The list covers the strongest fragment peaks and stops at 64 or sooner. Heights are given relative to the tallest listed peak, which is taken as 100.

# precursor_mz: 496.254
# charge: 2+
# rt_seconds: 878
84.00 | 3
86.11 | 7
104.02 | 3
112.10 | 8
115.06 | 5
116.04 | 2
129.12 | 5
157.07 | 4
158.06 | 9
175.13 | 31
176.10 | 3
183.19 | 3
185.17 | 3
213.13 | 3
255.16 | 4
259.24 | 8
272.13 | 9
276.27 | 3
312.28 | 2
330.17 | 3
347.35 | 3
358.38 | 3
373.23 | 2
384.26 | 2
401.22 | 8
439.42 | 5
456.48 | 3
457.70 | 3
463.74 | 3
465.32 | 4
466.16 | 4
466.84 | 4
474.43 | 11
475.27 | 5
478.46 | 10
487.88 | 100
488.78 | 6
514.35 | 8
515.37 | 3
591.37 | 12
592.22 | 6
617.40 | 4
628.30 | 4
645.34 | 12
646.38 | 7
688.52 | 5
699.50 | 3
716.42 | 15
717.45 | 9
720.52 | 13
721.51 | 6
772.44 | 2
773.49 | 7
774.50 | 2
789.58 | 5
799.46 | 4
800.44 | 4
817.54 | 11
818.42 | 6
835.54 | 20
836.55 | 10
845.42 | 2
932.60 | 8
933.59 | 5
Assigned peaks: Imm-L/I (86.11); Imm-M (104.02); a1+ (129.12); y1-NH3+ (158.06); y1+ (175.13); b2-NH3+ (255.16); y2-NH3+ (259.24); b2+ (272.13); y2+ (276.27); y3-NH3+ (330.17); y3+ (347.35); a3+ (373.23); b3-NH3+ (384.26); b3+ (401.22); y4+ (478.46); b4+ (514.35); b4+ isotope (515.37); y5+ (591.37); y5+ isotope (592.22); b5-NH3+ (628.30); b5+ (645.34); b6-NH3+ (699.50); b6+ (716.42); b6+ isotope (717.45); y6+ (720.52); y6+ isotope (721.51); b7-H2O+ (799.46); b7-NH3+ (800.44); b7+ (817.54); y7+ (835.54); y7+ isotope (836.55)
Top candidate: RDELMATR, firm, 99%
Monoisotopic mass: 990.4917 Da | Cleavages seen: 7 of 7 | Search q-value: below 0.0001 | Precursor neutral mass: 990.493 Da | Residues the ladder does not order: none

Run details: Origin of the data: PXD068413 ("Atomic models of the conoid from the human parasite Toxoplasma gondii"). Origin (species): Toxoplasma gondii. Digestion: trypsin. Mass spectrometer used: Orbitrap Eclipse. Fragments were measured at unit resolution, so match them within 0.5 m/z.